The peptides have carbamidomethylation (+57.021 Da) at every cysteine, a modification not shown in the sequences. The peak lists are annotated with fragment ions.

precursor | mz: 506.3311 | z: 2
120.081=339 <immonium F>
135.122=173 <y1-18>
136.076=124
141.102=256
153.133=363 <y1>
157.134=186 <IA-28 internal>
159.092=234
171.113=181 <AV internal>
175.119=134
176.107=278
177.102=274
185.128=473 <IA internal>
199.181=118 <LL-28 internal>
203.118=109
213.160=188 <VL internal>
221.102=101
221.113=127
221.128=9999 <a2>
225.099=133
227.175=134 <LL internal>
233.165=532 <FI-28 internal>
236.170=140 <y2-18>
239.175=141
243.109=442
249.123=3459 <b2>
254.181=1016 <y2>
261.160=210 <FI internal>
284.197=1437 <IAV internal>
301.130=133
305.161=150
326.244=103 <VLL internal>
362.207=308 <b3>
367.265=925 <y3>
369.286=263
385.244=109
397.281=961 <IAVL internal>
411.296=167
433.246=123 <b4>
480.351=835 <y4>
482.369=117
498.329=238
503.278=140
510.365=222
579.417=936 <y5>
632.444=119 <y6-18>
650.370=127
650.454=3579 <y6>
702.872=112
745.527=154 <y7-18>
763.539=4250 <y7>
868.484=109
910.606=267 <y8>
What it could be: {"TFIAVLLTK(+6.02)": 0.99}
PTMs: a heavy SILAC label on K9 | Calculated monoisotopic mass: 1010.6471 Da | Explained intensity: 88% | Bonds covered: 8 of 8 | Protein: Endoribonuclease Dicer (DICER1, Q9UPY3) | Location: 71-79 | Taxon: Homo sapiens

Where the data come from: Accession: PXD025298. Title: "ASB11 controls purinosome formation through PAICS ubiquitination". Sample species: Homo sapiens. Conditions of this sample: material: kidney cells; treatment: proteasome inhibitor MG132; dose: 1 mM; time: 16 hours; medium: SILAC DMEM with 10% dialyzed fetal bovine serum; extract: K-ε-GG ubiquitin remnant peptide enrichment; method: SILAC (heavy Arg10/Lys6 vs light), Orbitrap Elite; silac mix: ASB11 overexpression (heavy) vs empty vector (light). The peptides come from proteins digested with trypsin. Spectra were acquired by HCD fragmentation.